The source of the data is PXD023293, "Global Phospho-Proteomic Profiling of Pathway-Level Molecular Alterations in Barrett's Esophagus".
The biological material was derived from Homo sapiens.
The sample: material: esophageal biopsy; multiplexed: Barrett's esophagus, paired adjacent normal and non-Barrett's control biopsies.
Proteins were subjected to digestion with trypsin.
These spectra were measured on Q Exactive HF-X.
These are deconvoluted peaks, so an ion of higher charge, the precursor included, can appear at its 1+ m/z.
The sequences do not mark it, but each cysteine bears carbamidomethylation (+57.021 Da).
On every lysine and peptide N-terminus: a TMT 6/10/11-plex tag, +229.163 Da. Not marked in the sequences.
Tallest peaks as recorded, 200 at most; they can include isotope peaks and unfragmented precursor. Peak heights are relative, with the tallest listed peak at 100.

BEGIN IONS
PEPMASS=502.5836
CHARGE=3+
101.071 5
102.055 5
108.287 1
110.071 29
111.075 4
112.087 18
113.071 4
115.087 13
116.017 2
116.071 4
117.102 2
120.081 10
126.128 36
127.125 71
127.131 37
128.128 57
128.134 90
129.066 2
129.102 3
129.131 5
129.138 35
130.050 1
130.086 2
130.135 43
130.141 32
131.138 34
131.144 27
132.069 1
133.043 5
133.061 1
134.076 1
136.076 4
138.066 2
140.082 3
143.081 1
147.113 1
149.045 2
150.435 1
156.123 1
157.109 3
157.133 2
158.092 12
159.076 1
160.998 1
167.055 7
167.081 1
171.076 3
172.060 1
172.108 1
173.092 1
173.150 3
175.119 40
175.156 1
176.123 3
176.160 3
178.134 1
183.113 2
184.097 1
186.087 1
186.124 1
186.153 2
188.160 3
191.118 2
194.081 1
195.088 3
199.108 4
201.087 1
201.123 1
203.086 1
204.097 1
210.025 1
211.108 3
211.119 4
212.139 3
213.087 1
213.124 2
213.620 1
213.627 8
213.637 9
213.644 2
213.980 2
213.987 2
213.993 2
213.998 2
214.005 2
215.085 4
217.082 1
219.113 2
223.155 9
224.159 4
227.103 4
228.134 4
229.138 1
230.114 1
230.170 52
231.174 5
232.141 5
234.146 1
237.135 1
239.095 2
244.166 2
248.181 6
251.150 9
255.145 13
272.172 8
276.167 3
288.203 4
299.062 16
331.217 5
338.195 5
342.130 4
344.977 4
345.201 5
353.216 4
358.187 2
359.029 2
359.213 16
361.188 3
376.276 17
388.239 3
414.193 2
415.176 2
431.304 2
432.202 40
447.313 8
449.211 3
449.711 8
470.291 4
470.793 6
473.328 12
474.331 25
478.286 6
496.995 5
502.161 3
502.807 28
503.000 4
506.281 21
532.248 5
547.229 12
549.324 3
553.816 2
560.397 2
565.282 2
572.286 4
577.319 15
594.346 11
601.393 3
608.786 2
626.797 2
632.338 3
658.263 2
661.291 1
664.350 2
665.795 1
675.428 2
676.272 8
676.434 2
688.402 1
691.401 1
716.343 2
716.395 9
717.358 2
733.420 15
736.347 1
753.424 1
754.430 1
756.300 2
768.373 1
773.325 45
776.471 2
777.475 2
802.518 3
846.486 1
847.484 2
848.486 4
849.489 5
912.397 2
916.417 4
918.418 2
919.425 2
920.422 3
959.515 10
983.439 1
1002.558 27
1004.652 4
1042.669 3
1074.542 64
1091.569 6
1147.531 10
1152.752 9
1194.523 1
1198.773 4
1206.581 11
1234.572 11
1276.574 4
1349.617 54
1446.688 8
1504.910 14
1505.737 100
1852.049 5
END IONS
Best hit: EFARPEDCPR - 0.99
Modified residues: only the fixed ones | Precursor error: -0.4 ppm | Taxon: Homo sapiens | Measured neutral mass: 1504.729 Da
Peak identities: Imm-E (102.055) | Imm-R-NH3 (112.087) | Imm-F (120.081) | tag reporter (126.128) | tag reporter (127.125) | tag reporter (127.131) | tag reporter (128.128) | tag reporter (128.134) | tag reporter (129.131) | tag reporter (129.138) | tag reporter (130.135) | tag reporter (130.141) | tag reporter (131.138) | tag reporter (131.144) | Imm-C(cam) (133.043) | y1-H2O (157.109) | y1-NH3 (158.092) | y1 (175.119) | y1 iso1 (176.123) | tag ion (230.170) | tag ion iso1 (231.174) | y2-NH3 (255.145) | y2 (272.172) | a1 (331.217) | internal-PED (342.130) | b1 (359.213) | y3-H2O (414.193) | y3-NH3 (415.176) | y3 (432.202) | a2 (478.286) | internal-PEDC (502.161) | b2 (506.281) | y4 (547.229) | a3 (549.324) | b3 (577.319) | b8-H2O 2+ (608.786) | y5-H2O (658.263) | y5 (676.272) | b4-NH3 (716.395) | b4 (733.420) | y6-NH3 (756.300) | y6 (773.325) | y7-NH3 (912.397) | b6 (959.515) | y8-NH3 (983.439) | b7 (1074.542) | y9 (1147.531) | a8 (1206.581) | b8 (1234.572) | parent (1505.737)